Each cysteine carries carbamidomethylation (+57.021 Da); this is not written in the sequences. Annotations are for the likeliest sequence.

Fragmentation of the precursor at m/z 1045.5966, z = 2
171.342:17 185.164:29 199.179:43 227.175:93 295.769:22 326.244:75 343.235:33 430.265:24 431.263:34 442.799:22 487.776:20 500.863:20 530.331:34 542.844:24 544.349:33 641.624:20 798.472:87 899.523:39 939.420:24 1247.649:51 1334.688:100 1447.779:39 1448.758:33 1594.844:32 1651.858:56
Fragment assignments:
* 199.179 = a2
* 227.175 = b2
* 326.244 = b3
* 343.235 = y3
* 430.265 = y4
* 431.263 = internal IGFI
* 798.472 = y8
* 899.523 = y9
* 1247.649 = y12
* 1334.688 = y13
* 1447.779 = y14
* 1594.844 = y15
* 1651.858 = y16
Best hit: LIVIGFISGYQTPTGLSPVK [0.99]
Modifications: none; Calculated mass: 2089.1823 Da; Precursor error: -1.8 ppm; Intensity explained: 70%; Bond coverage: 11 of 19; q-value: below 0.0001; Source protein: Prostaglandin reductase 3 (PTGR3, Q8N4Q0); Location: 266-285

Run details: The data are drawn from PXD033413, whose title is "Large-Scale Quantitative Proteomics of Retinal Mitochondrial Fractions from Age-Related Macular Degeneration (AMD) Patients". Sample from Homo sapiens. Proteins were digested with trypsin. The measurements were made on Orbitrap Fusion Lumos.